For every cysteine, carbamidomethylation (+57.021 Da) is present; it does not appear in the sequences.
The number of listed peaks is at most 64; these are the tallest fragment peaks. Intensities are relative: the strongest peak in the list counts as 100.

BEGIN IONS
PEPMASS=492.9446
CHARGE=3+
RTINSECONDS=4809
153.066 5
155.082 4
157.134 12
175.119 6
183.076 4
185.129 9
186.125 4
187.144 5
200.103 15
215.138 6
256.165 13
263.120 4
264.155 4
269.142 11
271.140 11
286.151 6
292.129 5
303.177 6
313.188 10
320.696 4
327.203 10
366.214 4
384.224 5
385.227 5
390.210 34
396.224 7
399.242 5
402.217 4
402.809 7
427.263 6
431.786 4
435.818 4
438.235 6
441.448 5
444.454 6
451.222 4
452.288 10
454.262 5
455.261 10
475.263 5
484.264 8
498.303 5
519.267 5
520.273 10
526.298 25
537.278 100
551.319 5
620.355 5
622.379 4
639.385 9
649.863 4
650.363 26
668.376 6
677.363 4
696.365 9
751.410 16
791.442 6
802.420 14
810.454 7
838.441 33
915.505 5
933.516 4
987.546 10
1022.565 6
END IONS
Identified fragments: 157.134 is internal-AL-CO; 175.119 is y1; 185.129 is internal-AL; 187.144 is internal-TL-CO; 200.103 is internal-AQ; 215.138 is internal-TL; 256.165 is b3; 269.142 is y4²⁺; 271.140 is internal-AQA; 286.151 is y2-NH3; 303.177 is y2; 313.188 is internal-LAQ; 327.203 is b4; 384.224 is internal-ALAQ; 390.210 is y3; 427.263 is a5; 438.235 is b5-NH3; 455.261 is b5; 498.303 is a6; 519.267 is y4-H2O; 526.298 is b6; 537.278 is y4; 639.385 is b7; 650.363 is y5; 751.410 is y6; 838.441 is y7; 933.516 is y8-H2O; 1022.565 is y9
Ranking:
- AALAQALSTLFSQR (near certain, 99%)
Mods: none | Calculated monoisotopic mass: 1475.8096 Da | Mass error: +1.6 ppm | Intensity explained: 66% | Protein match: Uncharacterized protein (TGME49_309600, A0A125YR84) | Protein positions: 849-862 | Taxon: Toxoplasma gondii | Order taken from the database: A1-L3

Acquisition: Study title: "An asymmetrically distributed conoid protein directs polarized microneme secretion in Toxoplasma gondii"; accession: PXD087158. The sample is from Toxoplasma gondii ME49. Experimental condition: extract: streptavidin enrichment of biotinylated proteins, in-gel tryptic digest. Digestion enzyme: trypsin.